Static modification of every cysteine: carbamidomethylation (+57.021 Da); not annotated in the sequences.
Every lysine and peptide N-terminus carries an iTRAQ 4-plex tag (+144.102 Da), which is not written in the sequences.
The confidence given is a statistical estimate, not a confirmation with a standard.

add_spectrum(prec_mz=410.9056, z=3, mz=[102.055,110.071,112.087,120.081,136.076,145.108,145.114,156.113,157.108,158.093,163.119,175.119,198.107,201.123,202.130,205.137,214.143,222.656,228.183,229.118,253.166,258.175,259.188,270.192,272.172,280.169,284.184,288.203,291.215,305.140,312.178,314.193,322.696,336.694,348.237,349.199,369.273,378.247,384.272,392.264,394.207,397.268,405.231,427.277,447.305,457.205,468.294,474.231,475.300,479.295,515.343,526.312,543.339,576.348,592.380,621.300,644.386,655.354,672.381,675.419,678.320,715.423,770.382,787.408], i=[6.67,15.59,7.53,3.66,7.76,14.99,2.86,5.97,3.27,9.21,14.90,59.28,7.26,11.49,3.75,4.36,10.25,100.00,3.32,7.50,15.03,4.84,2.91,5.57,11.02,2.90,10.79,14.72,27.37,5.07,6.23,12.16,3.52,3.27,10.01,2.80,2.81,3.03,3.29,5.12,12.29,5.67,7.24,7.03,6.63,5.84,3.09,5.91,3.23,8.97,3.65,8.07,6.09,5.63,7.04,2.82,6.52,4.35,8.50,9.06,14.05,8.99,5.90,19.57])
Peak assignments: y1 +R (175.119), y3^2 +LR (222.656), y4^2 +D (280.169), b3 +RLE (543.339), b3^2 (272.172), b4 +E (672.381), b4^2 (336.694), b5 +D (787.408), b5^2 (394.207), y1-18 (157.108), y1-17 (158.093), y2-17 (314.193), y3-17 (427.277), y3-17^2 (214.143), b2-17 (397.268), b3-17 (526.312), b4-17 (655.354), b5-17 (770.382), a3 (515.343), a4 (644.386), precursor-17^3 (405.231), internal-DL-28 (201.123), internal-DL (229.118), internal-LR (270.192), imm(E) (102.055), imm(R-17) (112.087), cleaved tag (145.108)
Top candidate: RLEEDLRR
Chance of being right: 99%
Mods: only the fixed ones | Elemental formula: C48[13C]3H91N18[15N]O16 | Precursor mass error: -1.0 ppm | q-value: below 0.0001 | Species: Mus musculus

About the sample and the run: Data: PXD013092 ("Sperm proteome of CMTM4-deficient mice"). The sample under study is from Mus musculus. Digestion enzyme: trypsin. Data were collected on Q Exactive.